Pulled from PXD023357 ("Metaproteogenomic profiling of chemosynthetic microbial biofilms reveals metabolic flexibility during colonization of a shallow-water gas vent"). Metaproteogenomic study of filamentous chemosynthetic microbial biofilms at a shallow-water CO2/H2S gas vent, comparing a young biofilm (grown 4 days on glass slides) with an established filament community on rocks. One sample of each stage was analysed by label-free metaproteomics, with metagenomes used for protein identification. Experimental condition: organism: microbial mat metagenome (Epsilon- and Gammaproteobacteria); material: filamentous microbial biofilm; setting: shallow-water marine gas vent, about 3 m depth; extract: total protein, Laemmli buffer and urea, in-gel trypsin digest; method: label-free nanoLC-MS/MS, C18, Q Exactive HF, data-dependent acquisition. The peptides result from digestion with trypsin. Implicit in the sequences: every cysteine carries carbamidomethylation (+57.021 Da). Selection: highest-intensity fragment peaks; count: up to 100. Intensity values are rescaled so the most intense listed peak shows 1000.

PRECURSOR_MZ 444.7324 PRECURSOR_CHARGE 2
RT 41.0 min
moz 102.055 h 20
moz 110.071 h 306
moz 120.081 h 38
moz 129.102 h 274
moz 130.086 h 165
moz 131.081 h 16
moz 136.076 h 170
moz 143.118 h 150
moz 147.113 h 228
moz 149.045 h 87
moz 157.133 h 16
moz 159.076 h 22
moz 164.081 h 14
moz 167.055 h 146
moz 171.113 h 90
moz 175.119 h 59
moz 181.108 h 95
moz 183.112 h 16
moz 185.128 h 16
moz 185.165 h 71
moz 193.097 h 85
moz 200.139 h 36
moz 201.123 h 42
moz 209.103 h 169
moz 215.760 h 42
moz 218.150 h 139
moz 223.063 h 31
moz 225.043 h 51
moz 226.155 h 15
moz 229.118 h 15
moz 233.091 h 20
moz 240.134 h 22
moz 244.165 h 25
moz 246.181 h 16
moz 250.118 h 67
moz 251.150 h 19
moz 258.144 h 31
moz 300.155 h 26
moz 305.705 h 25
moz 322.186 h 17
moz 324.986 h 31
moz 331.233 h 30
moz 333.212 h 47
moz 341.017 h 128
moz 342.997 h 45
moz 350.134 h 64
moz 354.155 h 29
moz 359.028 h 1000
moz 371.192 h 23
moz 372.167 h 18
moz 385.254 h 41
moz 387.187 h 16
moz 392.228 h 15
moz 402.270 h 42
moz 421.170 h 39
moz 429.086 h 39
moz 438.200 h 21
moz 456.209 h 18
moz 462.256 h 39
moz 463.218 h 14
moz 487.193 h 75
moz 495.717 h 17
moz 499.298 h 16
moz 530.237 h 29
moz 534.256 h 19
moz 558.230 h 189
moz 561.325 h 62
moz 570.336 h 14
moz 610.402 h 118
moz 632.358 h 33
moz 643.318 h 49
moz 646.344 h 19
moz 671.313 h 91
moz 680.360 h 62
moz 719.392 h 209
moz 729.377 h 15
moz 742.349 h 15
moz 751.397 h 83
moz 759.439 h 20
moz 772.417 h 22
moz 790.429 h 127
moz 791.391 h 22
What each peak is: y1 +K 147.113 | y2 +A 218.150 | y3 +L 331.233 | y4 +A 402.270 | y6 +YD 680.360 | y7 +A 751.397 | b2 +HA 209.103 | b3 +Y 372.167 | b4 +D 487.193 | b5 +A 558.230 | b6 +L 671.313 | b7 +A 742.349 | y1-H2O 129.102 | y1-NH3 130.086 | y2-H2O 200.139 | y2-NH3 201.123 | b3-H2O 354.155 | a2 181.108 | a5 530.237 | a6 643.318 | internal DAL 300.155 | internal AYD 350.134 | internal DALA 371.192 | internal AYDA 421.170 | internal YDAL 463.218 | imm H 110.071 | imm Y 136.076
Possible peptides:
1. HAYDALAK | 99%
Molecular formula: C40H61N11O12; Theoretical neutral mass: 887.4501 Da; Precursor error: +0.1 ppm; Matched intensity: 42%; Backbone bonds with an ion: 7 of 7; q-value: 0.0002